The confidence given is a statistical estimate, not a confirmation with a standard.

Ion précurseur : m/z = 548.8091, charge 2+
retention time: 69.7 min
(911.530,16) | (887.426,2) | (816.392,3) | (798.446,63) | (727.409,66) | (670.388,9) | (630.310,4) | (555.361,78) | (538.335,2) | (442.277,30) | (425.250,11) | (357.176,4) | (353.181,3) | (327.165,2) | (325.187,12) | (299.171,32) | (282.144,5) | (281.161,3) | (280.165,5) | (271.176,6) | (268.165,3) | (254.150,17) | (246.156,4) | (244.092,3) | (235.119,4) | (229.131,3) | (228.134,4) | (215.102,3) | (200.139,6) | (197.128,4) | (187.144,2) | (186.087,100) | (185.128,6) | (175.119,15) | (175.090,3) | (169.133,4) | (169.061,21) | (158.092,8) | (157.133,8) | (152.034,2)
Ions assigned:
- 175.119: y1
- 246.156: y2
- 442.277: y4
- 555.361: y5
- 670.388: y6
- 727.409: y7
- 798.446: y8
- 911.530: y9
- 186.087: b2
- 299.171: b3
- 229.131: y2-NH3
- 425.250: y4-NH3
- 538.335: y5-NH3
- 169.061: b2-NH3
- 281.161: b3-H2O
- 282.144: b3-NH3
- 353.181: b4-NH3
- 158.092: a2
- 271.176: a3
- 157.133: int(LA-CO)
- 169.133: int(PV-CO)
- 185.128: int(LA)
- 197.128: int(PV)
- 200.139: int(NL-CO)
- 228.134: int(NL)
- 244.092: int(AGD)
- 268.165: int(PVA)
- 357.176: int(LAGD)
Best hit: ANLAGDLPVAR, probability 0.99
Mods: none; Chemical formula: C47H81N15O15; Theoretical neutral mass: 1095.6037 Da; Precursor mass error: -0.0 ppm; Intensity explained: 90%; Cleavages seen: 8 of 10; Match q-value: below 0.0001; Source protein: ATPase AAA-type core domain-containing protein (SPO3323, Q5LN89); Protein positions: 128-138; Protein's organism: Ruegeria pomeroyi

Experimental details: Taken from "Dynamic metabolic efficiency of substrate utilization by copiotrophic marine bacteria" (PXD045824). Organisms in this study: Alteromonas macleodii and Ruegeria pomeroyi DSS-3. Sample conditions: strain: DSS-3; material: cells; medium: glucose + acetate. The protease here was trypsin. The measurements were made on Orbitrap Fusion.